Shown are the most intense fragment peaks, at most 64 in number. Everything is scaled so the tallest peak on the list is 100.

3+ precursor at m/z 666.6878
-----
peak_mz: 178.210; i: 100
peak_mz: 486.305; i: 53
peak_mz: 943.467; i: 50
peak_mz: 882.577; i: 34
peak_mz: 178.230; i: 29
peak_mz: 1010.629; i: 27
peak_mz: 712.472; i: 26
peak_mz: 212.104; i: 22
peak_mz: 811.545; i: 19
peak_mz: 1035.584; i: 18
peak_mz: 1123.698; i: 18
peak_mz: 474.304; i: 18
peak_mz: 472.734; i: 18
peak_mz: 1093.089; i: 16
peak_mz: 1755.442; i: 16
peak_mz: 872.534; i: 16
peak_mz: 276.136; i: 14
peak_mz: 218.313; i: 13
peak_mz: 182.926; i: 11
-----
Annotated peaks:
1035.58,y8+
474.30,y4+
872.53,y7+
Candidate peptides:
1) ETFQVLNMYGK[GG]VVTVR (confidence 0.60)
2) another sequence or form (confidence 0.40)

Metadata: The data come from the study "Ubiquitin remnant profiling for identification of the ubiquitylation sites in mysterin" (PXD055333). The sample analysed here came from Homo sapiens. Enzyme: trypsin. The measurements used Orbitrap Fusion Lumos as the mass spectrometer and HCD for fragmentation.